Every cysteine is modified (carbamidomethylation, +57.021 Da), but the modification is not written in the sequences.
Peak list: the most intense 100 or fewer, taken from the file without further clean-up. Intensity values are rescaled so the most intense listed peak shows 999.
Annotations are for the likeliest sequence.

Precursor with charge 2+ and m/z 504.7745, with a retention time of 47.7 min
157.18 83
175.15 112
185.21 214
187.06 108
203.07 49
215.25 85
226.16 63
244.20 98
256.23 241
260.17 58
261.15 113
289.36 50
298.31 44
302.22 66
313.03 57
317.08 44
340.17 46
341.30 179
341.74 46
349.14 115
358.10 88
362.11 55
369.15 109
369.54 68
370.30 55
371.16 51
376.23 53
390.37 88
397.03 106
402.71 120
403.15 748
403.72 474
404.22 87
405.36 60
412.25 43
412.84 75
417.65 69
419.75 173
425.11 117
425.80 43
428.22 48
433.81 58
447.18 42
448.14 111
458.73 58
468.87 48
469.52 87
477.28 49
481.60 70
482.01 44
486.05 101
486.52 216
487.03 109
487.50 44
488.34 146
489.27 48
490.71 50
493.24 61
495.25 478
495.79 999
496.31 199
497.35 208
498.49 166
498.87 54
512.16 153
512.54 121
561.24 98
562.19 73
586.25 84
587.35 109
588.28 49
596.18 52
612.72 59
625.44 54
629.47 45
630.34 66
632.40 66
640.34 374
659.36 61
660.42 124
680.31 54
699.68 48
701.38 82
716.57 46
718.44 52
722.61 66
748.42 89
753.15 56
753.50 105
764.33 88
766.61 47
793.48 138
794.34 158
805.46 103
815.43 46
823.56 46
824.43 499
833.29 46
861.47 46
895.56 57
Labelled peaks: 495.79 p-H2O++; 824.43 y7; 403.72 y7-H2O++; 640.34 y5; 256.23 b3; 185.21 b2; 497.35 b5; 341.30 a4; 512.16 y4; 660.42 b6; 349.14 y3; 175.15 y1; 753.50 y6; 244.20 y2-H2O; 157.18 a2 or y1-H2O; 632.40 a6; 895.56 y8
Best hit: LAALQYSSR, near certain, 99%
PTMs: none; Molecular formula: C44H73N13O14; Bonds covered: 7 of 8; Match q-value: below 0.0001; Source protein: Amine oxidase domain-containing protein (AB1Y20_021682, A0AB34JMX2); Taxon: Prymnesium parvum; Measured neutral mass: 1007.534 Da; Order taken from the database: none

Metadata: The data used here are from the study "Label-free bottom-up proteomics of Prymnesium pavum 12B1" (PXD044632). Sample species: Prymnesium parvum. Bottom-up label-free proteomics of the haptophyte alga Prymnesium parvum strain 12B1, aimed at finding tryptic peptides that confirm expression of the putative giant PKZILLA polyketide synthase proteins. One cell pellet was digested and injected three times as technical replicates. Sample details: strain: 12B1; material: lyophilized cell pellet; extract: tryptic peptides (urea/SDS lysate). The digesting enzyme was trypsin. The instrument in this experiment was Orbitrap Fusion; ions were fragmented by CID. Fragment masses are of low resolution, good to about 0.5 m/z.